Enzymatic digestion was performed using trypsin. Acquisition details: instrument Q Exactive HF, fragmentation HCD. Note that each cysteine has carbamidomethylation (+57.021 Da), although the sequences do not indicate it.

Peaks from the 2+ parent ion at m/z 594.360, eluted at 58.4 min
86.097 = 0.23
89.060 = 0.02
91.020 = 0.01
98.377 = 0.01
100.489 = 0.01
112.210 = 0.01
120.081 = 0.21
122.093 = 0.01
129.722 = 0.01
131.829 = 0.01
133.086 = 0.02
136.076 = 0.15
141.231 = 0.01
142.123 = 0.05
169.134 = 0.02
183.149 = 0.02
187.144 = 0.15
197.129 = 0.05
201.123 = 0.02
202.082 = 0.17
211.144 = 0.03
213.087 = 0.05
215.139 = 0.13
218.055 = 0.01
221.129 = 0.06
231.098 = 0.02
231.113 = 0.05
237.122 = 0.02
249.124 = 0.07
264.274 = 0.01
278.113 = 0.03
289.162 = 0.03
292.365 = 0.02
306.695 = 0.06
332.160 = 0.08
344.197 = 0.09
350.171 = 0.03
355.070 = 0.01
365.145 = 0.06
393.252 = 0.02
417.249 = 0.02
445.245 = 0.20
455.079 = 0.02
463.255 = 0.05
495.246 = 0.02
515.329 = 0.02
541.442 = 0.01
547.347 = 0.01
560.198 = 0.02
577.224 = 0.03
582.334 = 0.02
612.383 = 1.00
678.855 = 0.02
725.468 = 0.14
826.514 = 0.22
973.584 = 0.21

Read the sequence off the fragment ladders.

The neutral mass of the precursor (m/z 594.360, 2+) is 1186.705 Da.

y series (read from the C-terminus; start 19.018, water plus a proton):
y2 289.162: +270.144 = a gap that may be N + R (this step gives no order)
y4 515.329: +226.167 = a gap consistent with L/I + L/I
y5 612.383: +97.054 = P
y6 725.468: +113.085 = L/I
y7 826.514: +101.046 = T
y8 973.584: +147.070 = F
Intact peptide (MH+) less the final y ion: 214.13 = a gap that may be L/I + T (this step gives no order)

b ladder (N-terminus first), start = proton (1.007):
b2 215.139: +214.132 = a gap that may be L/I + T (this step gives no order)
b4 463.255: +248.116 = a gap that may be F + T (this step gives no order)

The steps fix <214.132>FTLP<226.167><270.144>, where a mass stands for residues that they leave open. Each L may be isoleucine.

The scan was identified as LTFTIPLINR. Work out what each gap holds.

- LT: calculated 214.132, observed 214.132
- LI: calculated 226.168, observed 226.167
- NR: calculated 270.144, observed 270.144
The peptide's calculated mass is 1186.707 Da.

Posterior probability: 99%
Annotated peaks: 86.097 is immonium L/I | 120.081 is immonium F | 183.149 is internal-IP-CO | 187.144 is a2 | 197.129 is b2-H2O | 211.144 is internal-IP | 215.139 is b2 | 221.129 is internal-TF-CO | 231.113 is internal-TF-H2O | 249.124 is internal-TF | 289.162 is y2 | 306.695 is y5++ | 332.160 is internal-TFT-H2O | 344.197 is b3-H2O | 350.171 is internal-TFT | 445.245 is b4-H2O | 463.255 is b4 | 515.329 is y4 | 612.383 is y5 | 725.468 is y6 | 826.514 is y7 | 973.584 is y8